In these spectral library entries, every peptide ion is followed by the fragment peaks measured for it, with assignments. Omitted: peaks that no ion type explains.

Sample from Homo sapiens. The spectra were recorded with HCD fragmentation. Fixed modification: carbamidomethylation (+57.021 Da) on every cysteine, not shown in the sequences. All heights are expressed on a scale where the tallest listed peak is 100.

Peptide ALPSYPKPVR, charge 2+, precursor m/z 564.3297
136.08 -- 25 immonium Y
157.13 -- 8 a2
158.09 -- 6 y1-NH3
175.12 -- 35 y1
298.70 -- 8 y5^2
354.22 -- 9 y3-NH3
371.24 -- 21 y3
380.23 -- 25 y6^2
423.75 -- 6 y7^2
472.27 -- 100 y8^2
528.81 -- 6 y9^2
596.39 -- 99 y5
759.45 -- 21 y6
846.48 -- 29 y7
943.53 -- 38 y8
Match probability: 90%

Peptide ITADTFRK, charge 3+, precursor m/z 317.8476
120.08 -- 7 immonium F
129.10 -- 8 y1-H2O
130.09 -- 4 y1-NH3
147.11 -- 6 y1
187.14 -- 10 a2
215.14 -- 5 b2
267.16 -- 5 y4-H2O^2
270.11 -- 2 TAD-H2O internal
276.17 -- 17 y4^2
288.12 -- 6 TAD internal
303.21 -- 5 y2
324.68 -- 4 y5-H2O^2
325.17 -- 2 y5-NH3^2
333.68 -- 15 y5^2
360.20 -- 6 y6-H2O^2
369.20 -- 26 y6^2
405.22 -- 2 TFR internal
410.72 -- 6 y7-H2O^2
419.72 -- 29 y7^2
450.28 -- 17 y3
520.25 -- 6 DTFR internal
551.33 -- 47 y4
648.35 -- 9 y5-H2O
666.36 -- 100 y5
737.40 -- 19 y6
Match probability: 99%